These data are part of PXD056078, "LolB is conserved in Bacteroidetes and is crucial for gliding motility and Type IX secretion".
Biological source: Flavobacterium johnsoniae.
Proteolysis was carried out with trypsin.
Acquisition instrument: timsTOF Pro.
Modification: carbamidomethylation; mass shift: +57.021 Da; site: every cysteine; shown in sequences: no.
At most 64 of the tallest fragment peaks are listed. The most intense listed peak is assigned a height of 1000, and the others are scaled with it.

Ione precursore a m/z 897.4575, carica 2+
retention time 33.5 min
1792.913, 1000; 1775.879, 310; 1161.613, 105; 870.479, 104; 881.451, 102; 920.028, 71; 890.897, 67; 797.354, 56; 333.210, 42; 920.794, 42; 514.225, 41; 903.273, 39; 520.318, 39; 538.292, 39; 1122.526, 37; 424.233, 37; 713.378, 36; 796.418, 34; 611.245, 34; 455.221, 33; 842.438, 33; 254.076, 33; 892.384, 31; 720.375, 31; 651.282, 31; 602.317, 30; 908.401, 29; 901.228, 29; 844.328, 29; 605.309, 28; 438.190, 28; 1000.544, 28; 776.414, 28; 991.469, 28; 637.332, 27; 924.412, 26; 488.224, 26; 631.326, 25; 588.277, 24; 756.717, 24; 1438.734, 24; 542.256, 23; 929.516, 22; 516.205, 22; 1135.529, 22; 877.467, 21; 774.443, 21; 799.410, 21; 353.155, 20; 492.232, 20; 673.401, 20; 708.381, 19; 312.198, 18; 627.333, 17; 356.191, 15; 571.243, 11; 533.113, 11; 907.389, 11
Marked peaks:
mz,ion
333.21,y3
356.19,b3
776.41,y14 2+
870.48,y8
907.39,b8-NH3
924.41,b8
1122.53,b10
1161.61,y10
1438.73,y13
Suggested sequence: QNIGGYYQPTPELVSK
Match confidence: 75%
Competing matches: something unlisted [25%]